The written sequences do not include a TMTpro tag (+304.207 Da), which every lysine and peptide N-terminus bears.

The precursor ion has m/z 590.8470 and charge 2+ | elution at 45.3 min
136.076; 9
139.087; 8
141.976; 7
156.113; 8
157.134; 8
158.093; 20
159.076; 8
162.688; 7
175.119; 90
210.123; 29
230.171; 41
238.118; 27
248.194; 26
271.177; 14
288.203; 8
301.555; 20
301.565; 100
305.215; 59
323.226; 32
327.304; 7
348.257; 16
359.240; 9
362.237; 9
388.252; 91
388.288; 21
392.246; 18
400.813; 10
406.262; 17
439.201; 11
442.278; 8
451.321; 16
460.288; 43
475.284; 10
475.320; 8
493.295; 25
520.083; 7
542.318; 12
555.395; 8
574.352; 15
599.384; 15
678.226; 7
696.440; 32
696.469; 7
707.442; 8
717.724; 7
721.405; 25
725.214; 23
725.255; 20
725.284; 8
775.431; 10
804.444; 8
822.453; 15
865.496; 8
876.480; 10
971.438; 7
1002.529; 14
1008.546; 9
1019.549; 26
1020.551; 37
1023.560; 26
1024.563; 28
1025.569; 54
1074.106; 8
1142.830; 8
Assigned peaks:
- 175.119: y(1)
- 288.203: y(2)
- 359.240: y(3)
- 460.288: y(4)
- 775.431: y(7)
- 406.262: b(1)
- 493.295: b(2)
- 721.405: b(4)
- 822.453: b(5)
- 158.093: y(1)-NH3
- 271.177: y(2)-NH3
- 442.278: y(4)-H2O
- 475.284: b(2)-H2O
- 574.352: b(3)-H2O
- 804.444: b(5)-H2O
- 305.215: intact tag
Peptide matches:
  TSVETALR: firm
Modifications: only the fixed ones
Chemical formula: C44[13C]7H90N12[15N]2O17
Theoretical neutral mass: 1179.6784 Da
Matched intensity: 29%
Bonds covered: 6 of 7
Neutral mass: 1179.679 Da

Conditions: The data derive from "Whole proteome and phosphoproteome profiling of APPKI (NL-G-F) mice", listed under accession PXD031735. This sample is of Mus musculus origin. Conditions of this sample: material: brain. Digestion protease: trypsin. These are HCD spectra acquired on Q Exactive HF.